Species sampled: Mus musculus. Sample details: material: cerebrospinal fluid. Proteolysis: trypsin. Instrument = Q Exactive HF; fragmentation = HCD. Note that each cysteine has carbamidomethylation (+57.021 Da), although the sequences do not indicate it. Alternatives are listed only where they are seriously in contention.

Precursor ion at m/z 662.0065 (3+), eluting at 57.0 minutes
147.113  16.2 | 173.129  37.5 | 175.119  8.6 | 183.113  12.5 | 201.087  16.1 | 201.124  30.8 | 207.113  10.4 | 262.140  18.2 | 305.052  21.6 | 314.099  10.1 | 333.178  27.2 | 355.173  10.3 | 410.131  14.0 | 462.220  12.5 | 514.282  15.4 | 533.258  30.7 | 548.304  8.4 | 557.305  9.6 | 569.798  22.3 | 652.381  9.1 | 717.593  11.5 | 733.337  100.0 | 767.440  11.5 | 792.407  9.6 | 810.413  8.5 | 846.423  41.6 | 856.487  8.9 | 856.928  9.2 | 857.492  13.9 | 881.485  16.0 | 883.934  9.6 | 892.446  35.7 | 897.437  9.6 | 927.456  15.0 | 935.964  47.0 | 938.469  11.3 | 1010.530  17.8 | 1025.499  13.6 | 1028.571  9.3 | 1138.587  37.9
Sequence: LSAERPLNEQIAEAEADK [99%]
PTMs: none
Elemental formula: C83H138N24O32
Calculated monoisotopic mass: 1982.9909 Da
Intensity explained: 75%
Bonds covered: 15 of 17
From protein: Secretogranin-3 (Scg3, P47867)
Location: 39-56
Species: Mus musculus
Measured neutral mass: 1982.998 Da
Cleavage: one end was not made by the enzyme
Peak assignments:
147.113  16.2 <y1> | 173.129  37.5 <a2> | 175.119  8.6 <n/a> | 183.113  12.5 <b2-H2O> | 201.087  16.1 <internal AE> | 201.124  30.8 <b2> | 207.113  10.4 <n/a> | 262.140  18.2 <y2> | 305.052  21.6 <n/a> | 314.099  10.1 <n/a> | 333.178  27.2 <y3> | 355.173  10.3 <n/a> | 410.131  14.0 <n/a> | 462.220  12.5 <y4> | 514.282  15.4 <n/a> | 533.258  30.7 <y5> | 548.304  8.4 <n/a> | 557.305  9.6 <b5> | 569.798  22.3 <b10(2+)> | 652.381  9.1 <n/a> | 717.593  11.5 <n/a> | 733.337  100.0 <y7> | 767.440  11.5 <b7> | 792.407  9.6 <y14(2+)> | 810.413  8.5 <n/a> | 846.423  41.6 <y8> | 856.487  8.9 <n/a> | 856.928  9.2 <y15(2+)> | 857.492  13.9 <n/a> | 881.485  16.0 <b8> | 883.934  9.6 <y16-NH3(2+)> | 892.446  35.7 <y16(2+)> | 897.437  9.6 <n/a> | 927.456  15.0 <y17-NH3(2+)> | 935.964  47.0 <y17(2+)> | 938.469  11.3 <n/a> | 1010.530  17.8 <b9> | 1025.499  13.6 <n/a> | 1028.571  9.3 <n/a> | 1138.587  37.9 <b10>